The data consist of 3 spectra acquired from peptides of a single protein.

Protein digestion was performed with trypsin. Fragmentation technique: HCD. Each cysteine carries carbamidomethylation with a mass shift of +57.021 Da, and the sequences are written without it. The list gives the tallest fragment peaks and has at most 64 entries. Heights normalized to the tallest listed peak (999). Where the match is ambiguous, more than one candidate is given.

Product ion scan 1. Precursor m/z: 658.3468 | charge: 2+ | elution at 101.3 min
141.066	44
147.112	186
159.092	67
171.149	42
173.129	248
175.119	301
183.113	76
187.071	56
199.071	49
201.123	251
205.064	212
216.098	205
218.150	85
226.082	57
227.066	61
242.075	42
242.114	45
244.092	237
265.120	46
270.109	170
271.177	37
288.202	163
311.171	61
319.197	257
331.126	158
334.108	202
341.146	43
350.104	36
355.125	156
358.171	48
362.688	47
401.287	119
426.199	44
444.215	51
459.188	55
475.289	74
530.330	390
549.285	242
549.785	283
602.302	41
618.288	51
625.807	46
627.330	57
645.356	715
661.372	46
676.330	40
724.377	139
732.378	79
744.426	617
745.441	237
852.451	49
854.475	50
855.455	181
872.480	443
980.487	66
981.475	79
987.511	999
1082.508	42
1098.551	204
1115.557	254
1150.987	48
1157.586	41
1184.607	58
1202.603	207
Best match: LSQDQVDEILR (0.99)
Peak assignments:
987.511	y8
645.356	y5
744.426	y6
872.480	y7
530.330	y4
175.119	y1
549.785	y9-18^2 M+1
201.123	b2
173.129	a2
549.285	y9-18^2
244.092	int. QD
1202.603	y10
216.098	int. SQ
1098.551	y9-17
855.455	y7-17
288.202	y2
331.126	int. SQD
401.287	y3
183.113	b2-18
311.171	b3-18
854.475	y7-18
426.199	b4-18
271.177	y2-17

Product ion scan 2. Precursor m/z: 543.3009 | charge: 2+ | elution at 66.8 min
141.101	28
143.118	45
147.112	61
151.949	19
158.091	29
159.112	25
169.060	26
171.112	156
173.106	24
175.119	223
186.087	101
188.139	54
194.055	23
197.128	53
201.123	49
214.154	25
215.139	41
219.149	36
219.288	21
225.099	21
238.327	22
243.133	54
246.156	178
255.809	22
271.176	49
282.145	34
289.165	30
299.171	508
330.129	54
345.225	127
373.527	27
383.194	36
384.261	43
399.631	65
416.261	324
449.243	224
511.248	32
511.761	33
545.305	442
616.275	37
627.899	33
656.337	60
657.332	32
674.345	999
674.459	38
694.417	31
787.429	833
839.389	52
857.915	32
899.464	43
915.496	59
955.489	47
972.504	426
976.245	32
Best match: LGQIEEAVAR (0.99)
Peak assignments:
674.345	y6
787.429	y7
299.171	b3
545.305	y5
972.504	y9
416.261	y4
449.243	y8-18^2
175.119	y1
246.156	y2
171.112	b2
345.225	y3
186.087	int. GQ
656.337	y6-18
915.496	y8
330.129	int. EEA
243.133	int. IE
271.176	a3
955.489	y9-17
143.118	a2
215.139	int. IE-28
282.145	b3-17
158.091	y1-17

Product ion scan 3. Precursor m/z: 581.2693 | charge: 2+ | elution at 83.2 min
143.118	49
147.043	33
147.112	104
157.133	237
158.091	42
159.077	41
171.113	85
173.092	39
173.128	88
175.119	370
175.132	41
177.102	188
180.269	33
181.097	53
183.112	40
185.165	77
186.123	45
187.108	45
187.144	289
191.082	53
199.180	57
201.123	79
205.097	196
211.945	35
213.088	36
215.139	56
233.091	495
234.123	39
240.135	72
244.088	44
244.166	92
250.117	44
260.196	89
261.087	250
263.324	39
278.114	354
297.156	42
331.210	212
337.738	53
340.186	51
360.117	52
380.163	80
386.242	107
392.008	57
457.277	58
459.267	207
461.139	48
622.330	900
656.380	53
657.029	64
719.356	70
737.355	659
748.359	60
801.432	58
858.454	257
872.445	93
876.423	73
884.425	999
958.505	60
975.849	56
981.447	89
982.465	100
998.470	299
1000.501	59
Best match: YNFDYQGVR (0.99)
Peak assignments:
884.425	y7
622.330	y5
737.355	y6
175.119	y1
278.114	b2
998.470	y8
261.087	b2-17
331.210	y3
459.267	y4
981.447	y8-17
250.117	a2
158.091	y1-17

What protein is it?
POTRA domain-containing protein (B9G79_06795, A0A1Z3N756, Bdellovibrio bacteriovorus).

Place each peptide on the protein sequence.
LSQDQVDEILR (53-63), YNFDYQGVR (255-263), LGQIEEAVAR (450-459).

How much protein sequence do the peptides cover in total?
30/929 residues (3%).